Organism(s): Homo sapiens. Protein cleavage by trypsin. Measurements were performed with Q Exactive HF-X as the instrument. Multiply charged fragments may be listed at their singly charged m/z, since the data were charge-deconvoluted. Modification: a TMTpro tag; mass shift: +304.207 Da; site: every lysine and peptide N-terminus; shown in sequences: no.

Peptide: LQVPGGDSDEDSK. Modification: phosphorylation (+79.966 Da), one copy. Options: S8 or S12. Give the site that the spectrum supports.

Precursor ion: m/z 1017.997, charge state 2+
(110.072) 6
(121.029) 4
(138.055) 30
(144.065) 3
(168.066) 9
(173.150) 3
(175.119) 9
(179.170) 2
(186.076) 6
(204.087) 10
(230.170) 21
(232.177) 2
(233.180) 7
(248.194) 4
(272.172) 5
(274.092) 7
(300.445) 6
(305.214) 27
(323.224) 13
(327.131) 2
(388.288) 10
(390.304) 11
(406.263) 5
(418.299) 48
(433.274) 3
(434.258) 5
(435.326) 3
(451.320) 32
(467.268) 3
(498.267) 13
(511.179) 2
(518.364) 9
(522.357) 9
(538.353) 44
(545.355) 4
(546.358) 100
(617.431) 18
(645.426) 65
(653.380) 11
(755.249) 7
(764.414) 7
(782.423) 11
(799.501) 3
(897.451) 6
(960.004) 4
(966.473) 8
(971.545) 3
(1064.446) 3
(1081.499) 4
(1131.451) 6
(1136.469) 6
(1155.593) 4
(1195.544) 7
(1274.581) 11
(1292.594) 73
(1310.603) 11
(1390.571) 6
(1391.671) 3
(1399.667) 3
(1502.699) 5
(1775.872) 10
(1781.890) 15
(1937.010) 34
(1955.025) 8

S8 carries the modification: LQVPGGDS[Phospho]DEDSK. The ions y2 at 538.353, y3 at 653.380 and y4 at 782.423 fit S8 and not S12.

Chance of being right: 99%
Assigned peaks: 546.358 is b2, 1292.594 is y10-H3PO4, 645.426 is b3, 418.299 is b1, 538.353 is y2, 451.320 is y1, 305.214 is intact tag, 617.431 is a3, 390.304 is a1, 782.423 is y4, 653.380 is y3, 518.364 is a2, 966.473 is y6-H3PO4, 764.414 is y4-H2O, 1195.544 is y9-H3PO4, 1390.571 is y10, 897.451 is y5, 1155.593 is b9-H3PO4, 1081.499 is y7-H3PO4, 1064.446 is y6, 971.545 is b7, 1391.671 is y11-H3PO4, 1399.667 is b11-H3PO4, 799.501 is b5, 327.131 is internal PGGD